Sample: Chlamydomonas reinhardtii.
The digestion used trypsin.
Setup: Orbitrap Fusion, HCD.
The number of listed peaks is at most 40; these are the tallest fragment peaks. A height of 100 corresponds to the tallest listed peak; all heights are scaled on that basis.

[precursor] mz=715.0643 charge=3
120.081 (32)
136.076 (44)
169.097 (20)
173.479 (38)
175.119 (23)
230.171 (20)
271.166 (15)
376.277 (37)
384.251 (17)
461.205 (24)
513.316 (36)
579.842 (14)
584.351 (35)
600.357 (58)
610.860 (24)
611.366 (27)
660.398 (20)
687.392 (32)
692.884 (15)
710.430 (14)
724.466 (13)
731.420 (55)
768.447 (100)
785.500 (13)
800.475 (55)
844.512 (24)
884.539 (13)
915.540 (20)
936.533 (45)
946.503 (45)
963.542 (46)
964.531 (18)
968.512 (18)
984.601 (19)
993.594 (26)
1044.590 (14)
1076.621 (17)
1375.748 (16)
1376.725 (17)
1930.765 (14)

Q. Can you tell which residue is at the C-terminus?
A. The residue is arginine (R).

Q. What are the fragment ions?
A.
175.119 y1
513.316 y4
584.351 y5
731.420 y6
844.512 y7
915.540 y8
1044.590 y9
1375.748 y12
600.357 b3
768.447 b5
936.533 b7
169.097 internal PA
461.205 internal PAYE
120.081 imm(F)
136.076 imm(Y)
230.171 tag ion

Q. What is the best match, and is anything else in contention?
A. (tmt)-LEQPAPAYEALFAPIQR
Confidence: 99%

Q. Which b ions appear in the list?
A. b3, b5 and b7.

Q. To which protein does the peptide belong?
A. ARID domain-containing protein (CHLRE_12g508050v5, A0A2K3D2T6), residues 106 to 122.

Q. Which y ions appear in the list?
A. y1, y4, y5, y6, y7, y8, y9 and y12.